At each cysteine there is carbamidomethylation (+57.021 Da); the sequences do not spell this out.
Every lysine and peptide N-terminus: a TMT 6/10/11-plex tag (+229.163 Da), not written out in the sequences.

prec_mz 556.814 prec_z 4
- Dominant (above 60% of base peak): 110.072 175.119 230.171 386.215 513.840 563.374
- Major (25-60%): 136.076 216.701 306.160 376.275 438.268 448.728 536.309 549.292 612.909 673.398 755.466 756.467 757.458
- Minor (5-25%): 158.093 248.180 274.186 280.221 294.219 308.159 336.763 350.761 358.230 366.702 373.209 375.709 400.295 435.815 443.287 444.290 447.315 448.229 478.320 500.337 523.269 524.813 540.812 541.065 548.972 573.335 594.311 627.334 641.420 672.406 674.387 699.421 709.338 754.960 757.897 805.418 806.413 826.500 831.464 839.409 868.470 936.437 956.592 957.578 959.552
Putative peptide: KPSIAAVVGSM[Oxidation]DAHPNR 0.99
Elemental formula: C90[13C]8H164N26[15N]2O28S
Theoretical neutral mass: 2223.2200 Da
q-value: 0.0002
Measured neutral mass: 2223.227 Da
Stretches of unproven order: P2-A5, S10-M11, P15-N16
Explained peaks:
110.072	immonium H
158.093	y1-NH3
175.119	y1
230.171	cleaved tag
294.219	b1++
386.215	y3
478.320	b5++
513.840	b6++
523.269	y4
540.812	precursor-CH4SO++++
541.065	precursor-CH4SO++++ iso1
563.374	b7++
594.311	y5
612.909	b8++
641.420	b9++
709.338	y6

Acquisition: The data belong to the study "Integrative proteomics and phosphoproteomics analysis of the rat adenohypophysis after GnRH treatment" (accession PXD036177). Sample source (organism): Rattus norvegicus. The sample: material: adenohypophysis; multiplexed conditions: negative control and GnRH (gonadorelin) treated. Protease: trypsin. The fragmentation method was HCD, and the measurements were made on Q Exactive HF.